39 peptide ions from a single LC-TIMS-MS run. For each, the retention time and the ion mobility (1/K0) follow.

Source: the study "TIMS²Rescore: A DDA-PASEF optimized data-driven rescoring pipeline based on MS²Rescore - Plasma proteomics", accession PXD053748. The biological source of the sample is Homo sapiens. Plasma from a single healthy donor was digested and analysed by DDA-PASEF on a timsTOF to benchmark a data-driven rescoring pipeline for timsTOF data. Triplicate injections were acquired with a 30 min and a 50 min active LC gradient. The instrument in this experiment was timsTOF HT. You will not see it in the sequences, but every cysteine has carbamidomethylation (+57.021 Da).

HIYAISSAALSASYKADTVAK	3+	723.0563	44.7	1.065
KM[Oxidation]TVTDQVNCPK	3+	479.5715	10.7	0.742
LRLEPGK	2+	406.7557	14.5	0.781
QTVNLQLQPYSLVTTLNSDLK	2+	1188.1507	51.9	1.259
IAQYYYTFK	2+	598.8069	43.3	0.913
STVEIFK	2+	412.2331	35.9	0.744
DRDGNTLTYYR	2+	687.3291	21.9	0.950
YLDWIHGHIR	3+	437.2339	44.4	0.751
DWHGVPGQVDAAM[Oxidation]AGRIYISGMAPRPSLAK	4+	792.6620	48.2	1.049
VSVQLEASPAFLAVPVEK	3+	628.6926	51.4	0.966
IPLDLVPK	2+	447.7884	48.0	0.825
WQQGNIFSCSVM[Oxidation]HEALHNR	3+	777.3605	42.5	0.973
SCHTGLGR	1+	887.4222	5.6	1.100
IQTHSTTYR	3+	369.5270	6.6	0.750
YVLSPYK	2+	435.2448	30.3	0.778
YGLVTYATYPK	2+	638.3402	45.1	0.977
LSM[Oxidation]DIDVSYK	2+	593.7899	33.3	0.916
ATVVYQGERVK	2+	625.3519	15.4	0.954
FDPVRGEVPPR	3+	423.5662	29.5	0.758
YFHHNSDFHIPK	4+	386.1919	24.9	0.730
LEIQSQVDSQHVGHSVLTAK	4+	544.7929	37.1	0.871
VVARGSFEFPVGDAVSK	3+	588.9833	46.8	0.818
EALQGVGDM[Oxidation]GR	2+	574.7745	16.7	0.896
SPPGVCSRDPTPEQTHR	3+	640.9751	11.9	0.848
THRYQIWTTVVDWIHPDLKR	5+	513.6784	50.9	0.833
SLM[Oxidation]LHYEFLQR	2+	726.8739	47.4	1.034
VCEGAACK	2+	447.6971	5.0	0.766
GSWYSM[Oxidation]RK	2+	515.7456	11.6	0.850
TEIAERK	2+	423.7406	5.3	0.776
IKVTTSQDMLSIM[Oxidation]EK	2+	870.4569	42.0	1.124
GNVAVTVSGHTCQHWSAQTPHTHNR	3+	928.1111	21.7	1.082
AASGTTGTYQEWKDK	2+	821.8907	18.5	1.138
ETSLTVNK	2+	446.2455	12.8	0.790
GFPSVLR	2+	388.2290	41.6	0.752
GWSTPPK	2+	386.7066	15.7	0.739
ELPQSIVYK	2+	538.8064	38.5	0.865
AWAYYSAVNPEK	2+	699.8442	43.6	0.994
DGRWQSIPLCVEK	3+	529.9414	46.6	0.798
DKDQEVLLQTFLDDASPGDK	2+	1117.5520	51.5	1.243